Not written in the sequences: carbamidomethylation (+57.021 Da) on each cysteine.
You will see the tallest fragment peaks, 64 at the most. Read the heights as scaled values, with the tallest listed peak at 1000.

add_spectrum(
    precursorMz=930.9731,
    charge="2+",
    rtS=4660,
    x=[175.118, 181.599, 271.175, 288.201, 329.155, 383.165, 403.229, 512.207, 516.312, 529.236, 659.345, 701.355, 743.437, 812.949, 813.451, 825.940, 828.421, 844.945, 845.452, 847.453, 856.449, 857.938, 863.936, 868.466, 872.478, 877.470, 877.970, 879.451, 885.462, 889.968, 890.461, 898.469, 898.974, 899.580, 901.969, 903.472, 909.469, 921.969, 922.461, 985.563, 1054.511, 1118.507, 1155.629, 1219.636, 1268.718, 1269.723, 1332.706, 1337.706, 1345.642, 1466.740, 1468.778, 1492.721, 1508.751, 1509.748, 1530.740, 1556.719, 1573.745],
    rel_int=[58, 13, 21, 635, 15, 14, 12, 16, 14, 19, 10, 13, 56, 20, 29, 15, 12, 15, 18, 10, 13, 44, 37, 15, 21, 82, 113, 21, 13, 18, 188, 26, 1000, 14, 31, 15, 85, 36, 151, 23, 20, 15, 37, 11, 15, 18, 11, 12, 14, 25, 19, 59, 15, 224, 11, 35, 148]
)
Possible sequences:
1. (+43.01)-ERAEISM(+15.99)LEGAVLDIR, 85%
2. something else, 15%
Mods: carbamylation on the N-terminus and oxidation on M7
Elemental formula: C77H133N23O28S
Bond coverage: 11 of 15
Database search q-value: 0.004
Protein match: Glutathione S-transferase class-mu 26 kDa isozyme (P08515)
Neutral mass: 1859.932 Da
Residues the ladder does not order: A3-E4, S6-M7, G10-V12
Marked peaks: 175.118 (y1); 271.175 (y2-NH3); 288.201 (y2); 329.155 (b2); 383.165 (b3-NH3); 403.229 (y3); 512.207 (b4-NH3); 516.312 (y4); 529.236 (b4); 743.437 (y7); 812.949 (y15-CH4SO(2+)); 813.451 (y15-CH4SO(2+)+i); 844.945 (y15(2+)); 845.452 (y15(2+)+i); 872.478 (y8); 898.974 (prec-CH4SO(2+)); 921.969 (prec-H2O(2+)); 922.461 (prec-NH3(2+)); 985.563 (y9); 1054.511 (b9-CH4SO); 1118.507 (b9); 1155.629 (y11-CH4SO); 1219.636 (y11); 1268.718 (y12-CH4SO); 1269.723 (y12-CH4SO+i); 1332.706 (y12); 1345.642 (b12); 1509.748 (b14-CH4SO); 1556.719 (b14-NH3); 1573.745 (b14)

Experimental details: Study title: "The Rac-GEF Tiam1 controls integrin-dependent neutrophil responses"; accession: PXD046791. Origin (species): Mus musculus. Sample details: material: neutrophils; treatment: fMLP; bait GST-Rac1-G15A; extract: GST-Rac1-G15A pull-down, high-pH reversed-phase fractions. Proteolytic enzyme: trypsin. Mass spectrometer Orbitrap Fusion Lumos, fragmentation HCD.